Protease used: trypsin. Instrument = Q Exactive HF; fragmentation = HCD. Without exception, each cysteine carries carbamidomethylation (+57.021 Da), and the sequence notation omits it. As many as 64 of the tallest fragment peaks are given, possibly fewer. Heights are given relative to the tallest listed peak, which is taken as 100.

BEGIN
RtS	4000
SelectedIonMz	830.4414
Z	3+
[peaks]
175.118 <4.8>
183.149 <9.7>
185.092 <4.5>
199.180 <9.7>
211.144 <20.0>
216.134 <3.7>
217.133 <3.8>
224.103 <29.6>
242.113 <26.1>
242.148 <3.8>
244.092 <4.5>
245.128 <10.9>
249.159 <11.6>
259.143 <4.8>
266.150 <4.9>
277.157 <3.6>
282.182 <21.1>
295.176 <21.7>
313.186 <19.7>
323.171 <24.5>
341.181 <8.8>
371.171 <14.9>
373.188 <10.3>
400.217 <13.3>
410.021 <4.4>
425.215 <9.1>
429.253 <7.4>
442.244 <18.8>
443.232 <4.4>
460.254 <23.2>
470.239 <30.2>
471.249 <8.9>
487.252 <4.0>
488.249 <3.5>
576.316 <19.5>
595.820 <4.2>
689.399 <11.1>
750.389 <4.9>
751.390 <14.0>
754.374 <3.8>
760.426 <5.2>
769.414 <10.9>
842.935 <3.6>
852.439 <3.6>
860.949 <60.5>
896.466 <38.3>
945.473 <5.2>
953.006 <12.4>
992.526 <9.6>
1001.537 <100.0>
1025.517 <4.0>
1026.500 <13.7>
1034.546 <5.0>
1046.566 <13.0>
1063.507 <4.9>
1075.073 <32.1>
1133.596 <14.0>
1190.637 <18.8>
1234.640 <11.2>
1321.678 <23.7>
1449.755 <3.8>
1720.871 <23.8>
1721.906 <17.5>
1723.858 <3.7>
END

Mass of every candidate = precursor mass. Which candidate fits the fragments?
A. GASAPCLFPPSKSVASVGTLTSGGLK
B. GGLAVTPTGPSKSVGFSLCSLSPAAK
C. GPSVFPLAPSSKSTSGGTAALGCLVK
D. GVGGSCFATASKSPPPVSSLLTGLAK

GPSVFPLAPSSKSTSGGTAALGCLVK, candidate C. Number of matched b and y ions: 0 for A, 0 for B, 18 for C and 0 for D.

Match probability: 99%
Marked peaks: 1001.537 y21++, 860.949 y18++, 896.466 y19++, 1075.073 y22++, 470.239 b5-H2O, 224.103 b3-H2O, 242.113 b3, 323.171 b4-H2O, 1720.871 y18, 1321.678 y14, 460.254 a5, 282.182 internal-PLA, 211.144 internal-PL, 313.186 a4, 576.316 y5, 1133.596 y12, 400.217 internal-PSSK, 1046.566 y11, 953.006 y20++, 1234.640 y13, 689.399 y6, 769.414 b8, 245.128 internal-FP, 373.188 internal-CLV, 183.149 internal-PL-CO, 992.526 y21-H2O++, 341.181 b4, 760.426 y7, 185.092 internal-PS, 487.252 internal-PSSKS, 1449.755 y15, 217.133 internal-FP-CO, 242.148 internal-ALG, 216.134 internal-SK, 852.439 y18-NH3++, 488.249 b5